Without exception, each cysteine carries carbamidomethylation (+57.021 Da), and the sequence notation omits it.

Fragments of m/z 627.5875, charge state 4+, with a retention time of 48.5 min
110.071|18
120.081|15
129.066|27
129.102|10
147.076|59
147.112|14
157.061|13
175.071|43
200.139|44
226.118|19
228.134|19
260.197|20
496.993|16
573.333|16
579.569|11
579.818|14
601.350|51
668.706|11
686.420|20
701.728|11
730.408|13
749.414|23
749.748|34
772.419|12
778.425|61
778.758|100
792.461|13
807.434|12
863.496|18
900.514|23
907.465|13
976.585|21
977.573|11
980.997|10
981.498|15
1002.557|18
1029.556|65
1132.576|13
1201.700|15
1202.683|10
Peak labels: 147.112 y1+ +K; 260.197 y2+ +I; 792.461 y7+; 863.496 y8+ +A; 976.585 y9+ +L; 1201.700 y11+ +PQ; 601.350 y11++; 730.408 y20+++; 749.414 y21+++ +G; 778.425 y22+++ +S; 807.434 y23+++ +S; 175.071 b2+ +SS; 129.102 y1-H2O+; 157.061 b2-H2O+; 147.076 a2+; 226.118 internal-PQ; 110.071 imm H; 120.081 imm F; 749.748 y21+++ 13C; 778.758 y22+++ 13C
Best match: SSSGSVSDHLVLHPQLATGNFIIK (prob. 0.90)
Modifications: none
Bonds covered: 10 of 23
Protein match: E3 ubiquitin-protein ligase UBR4 (UBR4, Q5T4S7)
Residues: 1981-2004
Protein's organism: Homo sapiens

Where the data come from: The specimen is from Homo sapiens. Peptide fragmentation: HCD.